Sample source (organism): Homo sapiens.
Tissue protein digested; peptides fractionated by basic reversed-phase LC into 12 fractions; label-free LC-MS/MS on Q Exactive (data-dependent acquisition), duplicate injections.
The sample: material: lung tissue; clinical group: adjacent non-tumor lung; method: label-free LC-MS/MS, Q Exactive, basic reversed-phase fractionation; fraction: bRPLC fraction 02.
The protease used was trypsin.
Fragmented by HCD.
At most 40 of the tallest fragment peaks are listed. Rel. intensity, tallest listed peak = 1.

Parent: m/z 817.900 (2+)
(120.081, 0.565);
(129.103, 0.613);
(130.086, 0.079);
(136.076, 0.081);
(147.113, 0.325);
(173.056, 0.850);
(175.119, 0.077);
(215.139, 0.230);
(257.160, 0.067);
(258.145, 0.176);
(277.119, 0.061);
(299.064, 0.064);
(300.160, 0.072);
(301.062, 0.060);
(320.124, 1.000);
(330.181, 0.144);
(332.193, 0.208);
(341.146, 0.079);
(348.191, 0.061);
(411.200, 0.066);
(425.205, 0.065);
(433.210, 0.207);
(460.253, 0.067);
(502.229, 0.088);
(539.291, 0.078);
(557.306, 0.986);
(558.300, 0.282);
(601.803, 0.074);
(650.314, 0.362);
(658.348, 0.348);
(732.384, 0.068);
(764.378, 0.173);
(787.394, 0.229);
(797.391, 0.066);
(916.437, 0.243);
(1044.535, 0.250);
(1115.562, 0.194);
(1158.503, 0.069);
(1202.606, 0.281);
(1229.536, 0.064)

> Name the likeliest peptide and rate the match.
(carb)-EFLSAKEETPGAGQK
Posterior probability: 0.90

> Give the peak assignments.
y1 at 147.113, y3 at 332.193, y5 at 460.253, y6 at 557.306, y7 at 658.348, y8 at 787.394, y9 at 916.437, y10 at 1044.535, y11 at 1115.562, y12 at 1202.606, y12++ at 601.803, b1 at 173.056, b2 at 320.124, b3 at 433.210, y1-H2O at 129.103, y1-NH3 at 130.086, y2-H2O at 257.160, y2-NH3 at 258.145, b4-H2O at 502.229, internal-FLS-H2O at 330.181, internal-FLS at 348.191, internal-PGAGQ at 411.200, imm F at 120.081

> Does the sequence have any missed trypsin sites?
Total missed: 1 (after K6).

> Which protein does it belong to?
Equilibrative nucleobase transporter 1 (SLC43A3, Q8NBI5), residues 250 to 264.